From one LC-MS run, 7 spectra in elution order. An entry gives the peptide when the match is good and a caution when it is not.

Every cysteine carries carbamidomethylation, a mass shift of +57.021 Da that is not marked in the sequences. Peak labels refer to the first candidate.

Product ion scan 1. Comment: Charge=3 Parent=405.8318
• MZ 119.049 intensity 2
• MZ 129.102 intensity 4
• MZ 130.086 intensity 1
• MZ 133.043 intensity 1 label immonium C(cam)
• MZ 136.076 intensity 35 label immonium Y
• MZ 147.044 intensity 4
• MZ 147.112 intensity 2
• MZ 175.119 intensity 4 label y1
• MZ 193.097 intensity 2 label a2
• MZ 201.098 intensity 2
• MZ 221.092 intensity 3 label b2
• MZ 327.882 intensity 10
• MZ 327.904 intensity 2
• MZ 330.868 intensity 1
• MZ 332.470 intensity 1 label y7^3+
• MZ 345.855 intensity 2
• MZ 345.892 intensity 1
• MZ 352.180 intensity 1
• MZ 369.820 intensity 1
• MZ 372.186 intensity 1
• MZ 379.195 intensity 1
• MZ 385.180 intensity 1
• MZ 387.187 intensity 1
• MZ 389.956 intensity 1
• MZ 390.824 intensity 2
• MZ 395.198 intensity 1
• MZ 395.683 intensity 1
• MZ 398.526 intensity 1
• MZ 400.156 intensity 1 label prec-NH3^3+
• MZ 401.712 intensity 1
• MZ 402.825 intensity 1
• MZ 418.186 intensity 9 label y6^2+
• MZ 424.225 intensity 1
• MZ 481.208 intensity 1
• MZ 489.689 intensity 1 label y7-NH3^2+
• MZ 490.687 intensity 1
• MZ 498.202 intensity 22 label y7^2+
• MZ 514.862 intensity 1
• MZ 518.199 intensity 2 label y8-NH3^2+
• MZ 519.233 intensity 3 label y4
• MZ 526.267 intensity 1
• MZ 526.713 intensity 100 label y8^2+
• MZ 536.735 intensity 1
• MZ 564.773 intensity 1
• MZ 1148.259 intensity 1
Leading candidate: YGCCRPSCR (confident)
Chemical formula: C46H74N18O15S3
Precursor error: -0.6 ppm
Observed mass: 1214.474 Da

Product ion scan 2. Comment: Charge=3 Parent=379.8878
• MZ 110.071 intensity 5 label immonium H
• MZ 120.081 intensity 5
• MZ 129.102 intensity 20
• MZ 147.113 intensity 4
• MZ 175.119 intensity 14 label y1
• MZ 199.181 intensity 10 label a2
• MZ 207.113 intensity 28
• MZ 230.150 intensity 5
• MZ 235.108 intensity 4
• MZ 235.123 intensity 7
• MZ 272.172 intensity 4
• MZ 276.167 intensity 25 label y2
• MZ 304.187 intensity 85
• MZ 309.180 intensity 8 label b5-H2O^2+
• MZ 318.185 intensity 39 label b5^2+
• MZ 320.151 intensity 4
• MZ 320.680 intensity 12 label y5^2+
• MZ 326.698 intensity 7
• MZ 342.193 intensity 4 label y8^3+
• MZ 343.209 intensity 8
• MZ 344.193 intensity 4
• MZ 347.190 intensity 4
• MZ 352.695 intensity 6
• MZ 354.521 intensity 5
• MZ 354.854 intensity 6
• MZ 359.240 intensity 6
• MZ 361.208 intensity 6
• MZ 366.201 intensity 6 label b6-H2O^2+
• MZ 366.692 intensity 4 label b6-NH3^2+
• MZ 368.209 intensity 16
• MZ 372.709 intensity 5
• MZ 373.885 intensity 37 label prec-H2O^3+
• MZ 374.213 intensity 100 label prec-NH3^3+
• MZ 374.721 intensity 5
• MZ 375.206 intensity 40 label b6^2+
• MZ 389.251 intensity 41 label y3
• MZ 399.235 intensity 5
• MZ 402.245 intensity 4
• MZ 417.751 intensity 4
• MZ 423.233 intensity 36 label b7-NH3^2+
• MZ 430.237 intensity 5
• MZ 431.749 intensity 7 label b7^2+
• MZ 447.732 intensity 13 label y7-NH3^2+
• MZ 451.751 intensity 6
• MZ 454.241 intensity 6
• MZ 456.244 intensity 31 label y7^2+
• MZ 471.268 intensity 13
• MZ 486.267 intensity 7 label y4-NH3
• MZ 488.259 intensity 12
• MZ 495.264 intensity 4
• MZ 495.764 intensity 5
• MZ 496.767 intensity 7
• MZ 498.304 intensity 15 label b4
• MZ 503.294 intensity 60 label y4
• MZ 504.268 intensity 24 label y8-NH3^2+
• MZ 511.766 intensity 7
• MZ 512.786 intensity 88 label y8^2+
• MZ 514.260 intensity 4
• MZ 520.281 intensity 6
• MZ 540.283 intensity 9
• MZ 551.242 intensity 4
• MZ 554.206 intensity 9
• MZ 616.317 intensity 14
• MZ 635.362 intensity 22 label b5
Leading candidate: LLRDHNLTR (confident)
Chemical formula: C48H84N18O14
Precursor error: +0.1 ppm
Observed mass: 1136.642 Da

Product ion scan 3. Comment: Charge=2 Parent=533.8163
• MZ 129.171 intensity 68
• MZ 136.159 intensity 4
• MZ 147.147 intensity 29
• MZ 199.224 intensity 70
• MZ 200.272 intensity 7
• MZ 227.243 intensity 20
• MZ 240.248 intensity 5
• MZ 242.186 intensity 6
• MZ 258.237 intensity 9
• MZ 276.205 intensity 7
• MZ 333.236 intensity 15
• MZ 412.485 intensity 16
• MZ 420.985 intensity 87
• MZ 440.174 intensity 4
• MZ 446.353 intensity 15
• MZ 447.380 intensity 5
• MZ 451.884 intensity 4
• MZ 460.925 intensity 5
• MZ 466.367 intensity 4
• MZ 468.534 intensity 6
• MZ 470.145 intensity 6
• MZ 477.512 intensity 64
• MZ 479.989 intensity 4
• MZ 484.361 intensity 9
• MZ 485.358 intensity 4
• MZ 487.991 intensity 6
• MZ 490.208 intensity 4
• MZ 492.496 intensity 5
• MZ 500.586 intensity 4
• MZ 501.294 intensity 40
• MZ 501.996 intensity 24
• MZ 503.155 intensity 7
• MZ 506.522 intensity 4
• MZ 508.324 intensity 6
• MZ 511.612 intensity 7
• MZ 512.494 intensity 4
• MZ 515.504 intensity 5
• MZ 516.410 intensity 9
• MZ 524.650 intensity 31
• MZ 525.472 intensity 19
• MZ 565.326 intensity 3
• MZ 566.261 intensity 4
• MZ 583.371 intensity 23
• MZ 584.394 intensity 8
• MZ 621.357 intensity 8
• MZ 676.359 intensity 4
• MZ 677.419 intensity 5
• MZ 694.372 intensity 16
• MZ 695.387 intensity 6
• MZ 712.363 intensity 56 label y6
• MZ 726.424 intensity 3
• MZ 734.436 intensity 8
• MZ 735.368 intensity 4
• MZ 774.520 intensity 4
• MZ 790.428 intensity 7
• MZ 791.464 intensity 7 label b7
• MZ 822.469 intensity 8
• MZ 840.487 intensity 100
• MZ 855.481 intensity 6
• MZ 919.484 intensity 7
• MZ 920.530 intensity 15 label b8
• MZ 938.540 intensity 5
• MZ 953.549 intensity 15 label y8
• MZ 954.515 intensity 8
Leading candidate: LLKEHLGEK (probable)
Chemical formula: C48H83N13O14
Precursor error: -0.2 ppm
Observed mass: 1065.618 Da

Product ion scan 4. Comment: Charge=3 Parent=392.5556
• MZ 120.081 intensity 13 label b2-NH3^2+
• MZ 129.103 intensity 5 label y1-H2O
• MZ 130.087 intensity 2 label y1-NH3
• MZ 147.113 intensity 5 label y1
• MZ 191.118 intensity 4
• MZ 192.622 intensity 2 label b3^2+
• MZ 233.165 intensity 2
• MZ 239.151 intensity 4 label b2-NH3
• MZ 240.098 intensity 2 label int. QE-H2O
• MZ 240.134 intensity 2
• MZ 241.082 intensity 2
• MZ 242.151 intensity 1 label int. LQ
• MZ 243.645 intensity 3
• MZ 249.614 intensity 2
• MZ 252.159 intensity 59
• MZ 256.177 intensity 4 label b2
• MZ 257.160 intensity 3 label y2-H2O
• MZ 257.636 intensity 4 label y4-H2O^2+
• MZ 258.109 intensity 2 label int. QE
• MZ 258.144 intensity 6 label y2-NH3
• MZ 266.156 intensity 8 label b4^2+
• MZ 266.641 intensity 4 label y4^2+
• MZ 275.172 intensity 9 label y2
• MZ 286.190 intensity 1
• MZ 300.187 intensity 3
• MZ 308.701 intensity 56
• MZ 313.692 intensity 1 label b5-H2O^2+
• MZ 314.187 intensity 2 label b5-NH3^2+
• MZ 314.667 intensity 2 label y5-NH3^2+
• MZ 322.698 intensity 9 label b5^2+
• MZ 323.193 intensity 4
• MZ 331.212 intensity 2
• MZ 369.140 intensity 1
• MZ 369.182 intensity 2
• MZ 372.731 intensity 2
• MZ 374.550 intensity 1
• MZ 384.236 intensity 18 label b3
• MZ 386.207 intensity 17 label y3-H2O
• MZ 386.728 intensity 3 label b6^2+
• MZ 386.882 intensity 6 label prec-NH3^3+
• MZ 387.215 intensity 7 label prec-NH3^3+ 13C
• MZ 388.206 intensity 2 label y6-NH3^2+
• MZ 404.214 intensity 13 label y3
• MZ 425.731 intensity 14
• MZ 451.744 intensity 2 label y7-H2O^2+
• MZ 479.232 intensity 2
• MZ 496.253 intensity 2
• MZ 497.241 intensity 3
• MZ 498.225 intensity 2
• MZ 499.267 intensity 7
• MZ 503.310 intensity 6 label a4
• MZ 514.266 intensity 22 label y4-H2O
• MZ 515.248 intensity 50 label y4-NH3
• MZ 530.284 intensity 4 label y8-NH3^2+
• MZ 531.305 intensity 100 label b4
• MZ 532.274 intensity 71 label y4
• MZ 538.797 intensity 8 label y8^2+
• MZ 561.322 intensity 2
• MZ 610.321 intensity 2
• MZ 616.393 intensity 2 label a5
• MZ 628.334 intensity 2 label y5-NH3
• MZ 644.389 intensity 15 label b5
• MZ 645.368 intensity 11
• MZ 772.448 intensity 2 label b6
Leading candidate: VRQFLQEQK (confident)
Chemical formula: C52H86N16O15
Precursor error: -0.8 ppm
Observed mass: 1174.645 Da

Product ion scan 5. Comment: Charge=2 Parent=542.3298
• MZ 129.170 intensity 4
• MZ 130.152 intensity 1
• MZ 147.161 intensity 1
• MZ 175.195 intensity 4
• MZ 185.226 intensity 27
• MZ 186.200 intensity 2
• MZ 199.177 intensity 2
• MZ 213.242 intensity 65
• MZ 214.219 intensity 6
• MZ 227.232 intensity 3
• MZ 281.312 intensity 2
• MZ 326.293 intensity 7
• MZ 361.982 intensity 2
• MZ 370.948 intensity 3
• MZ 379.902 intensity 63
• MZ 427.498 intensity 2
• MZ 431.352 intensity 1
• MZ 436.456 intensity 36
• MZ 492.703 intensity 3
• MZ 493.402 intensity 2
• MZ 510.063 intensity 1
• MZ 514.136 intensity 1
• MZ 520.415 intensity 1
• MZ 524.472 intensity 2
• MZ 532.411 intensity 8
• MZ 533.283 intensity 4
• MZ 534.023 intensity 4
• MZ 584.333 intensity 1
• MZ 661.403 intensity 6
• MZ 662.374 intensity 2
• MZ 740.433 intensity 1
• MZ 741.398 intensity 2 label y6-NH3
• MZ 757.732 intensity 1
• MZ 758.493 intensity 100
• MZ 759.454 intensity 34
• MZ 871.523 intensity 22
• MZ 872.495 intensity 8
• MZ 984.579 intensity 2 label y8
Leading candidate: VLLPETQKR (possible)
Observed mass: 1082.645 Da

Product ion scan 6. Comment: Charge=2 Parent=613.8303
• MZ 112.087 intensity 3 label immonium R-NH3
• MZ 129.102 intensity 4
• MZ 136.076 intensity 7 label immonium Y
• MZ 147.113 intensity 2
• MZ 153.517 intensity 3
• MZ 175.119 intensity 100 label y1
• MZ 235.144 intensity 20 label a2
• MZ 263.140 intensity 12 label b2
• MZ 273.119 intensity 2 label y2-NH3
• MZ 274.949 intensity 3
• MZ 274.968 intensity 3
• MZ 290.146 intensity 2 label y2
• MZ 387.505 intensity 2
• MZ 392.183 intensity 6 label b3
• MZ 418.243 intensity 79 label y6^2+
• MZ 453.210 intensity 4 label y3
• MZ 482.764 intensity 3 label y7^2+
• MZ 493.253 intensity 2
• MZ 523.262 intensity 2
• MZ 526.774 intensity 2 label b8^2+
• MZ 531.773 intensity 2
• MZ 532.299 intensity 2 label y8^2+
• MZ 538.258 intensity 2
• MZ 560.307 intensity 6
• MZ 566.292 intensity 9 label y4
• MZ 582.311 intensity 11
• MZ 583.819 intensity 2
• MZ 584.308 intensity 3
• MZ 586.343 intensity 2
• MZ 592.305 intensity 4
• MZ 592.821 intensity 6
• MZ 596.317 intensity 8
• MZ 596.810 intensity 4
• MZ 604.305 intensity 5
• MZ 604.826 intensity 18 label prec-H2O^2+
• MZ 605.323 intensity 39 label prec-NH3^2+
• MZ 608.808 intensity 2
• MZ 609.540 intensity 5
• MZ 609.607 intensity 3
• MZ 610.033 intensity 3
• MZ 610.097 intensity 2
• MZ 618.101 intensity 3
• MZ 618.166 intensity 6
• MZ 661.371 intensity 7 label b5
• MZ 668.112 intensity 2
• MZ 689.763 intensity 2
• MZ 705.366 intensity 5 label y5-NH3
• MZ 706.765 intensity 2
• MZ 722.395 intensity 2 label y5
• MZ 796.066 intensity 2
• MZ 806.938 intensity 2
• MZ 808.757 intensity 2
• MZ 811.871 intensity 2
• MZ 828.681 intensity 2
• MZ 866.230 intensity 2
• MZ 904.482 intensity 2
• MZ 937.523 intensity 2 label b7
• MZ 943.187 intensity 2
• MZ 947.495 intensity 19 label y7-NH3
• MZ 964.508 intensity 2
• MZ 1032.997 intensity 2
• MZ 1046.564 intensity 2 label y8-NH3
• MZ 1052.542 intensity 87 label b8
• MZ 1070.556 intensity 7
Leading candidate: YVELRIYDR (confident)
Chemical formula: C56H87N15O16
Precursor error: +0.4 ppm
Observed mass: 1225.646 Da

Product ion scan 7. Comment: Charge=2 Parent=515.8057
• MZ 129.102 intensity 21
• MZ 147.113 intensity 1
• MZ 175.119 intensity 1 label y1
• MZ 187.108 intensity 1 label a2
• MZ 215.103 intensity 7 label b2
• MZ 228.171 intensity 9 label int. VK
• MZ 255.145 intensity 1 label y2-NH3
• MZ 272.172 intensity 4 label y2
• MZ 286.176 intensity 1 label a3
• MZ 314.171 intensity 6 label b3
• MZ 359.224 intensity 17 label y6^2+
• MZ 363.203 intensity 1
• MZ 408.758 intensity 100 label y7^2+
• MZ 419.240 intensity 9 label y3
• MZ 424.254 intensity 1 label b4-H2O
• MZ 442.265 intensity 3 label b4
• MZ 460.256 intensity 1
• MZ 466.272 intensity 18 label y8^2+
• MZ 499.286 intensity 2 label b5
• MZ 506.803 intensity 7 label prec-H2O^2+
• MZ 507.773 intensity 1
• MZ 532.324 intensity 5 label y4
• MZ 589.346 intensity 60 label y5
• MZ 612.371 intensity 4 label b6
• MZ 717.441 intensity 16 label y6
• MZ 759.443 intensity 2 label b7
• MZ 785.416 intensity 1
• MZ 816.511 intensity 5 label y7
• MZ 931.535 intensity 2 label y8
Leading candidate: VDVKGIFPR (confident)
Chemical formula: C48H79N13O12
Precursor error: -0.3 ppm
Observed mass: 1029.597 Da

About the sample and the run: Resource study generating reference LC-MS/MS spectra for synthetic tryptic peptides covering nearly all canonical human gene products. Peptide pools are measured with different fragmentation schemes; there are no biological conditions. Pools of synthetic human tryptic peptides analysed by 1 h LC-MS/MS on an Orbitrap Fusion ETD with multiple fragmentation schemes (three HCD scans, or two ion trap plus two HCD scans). Fragmentation technique: HCD. Source: synthetic peptides.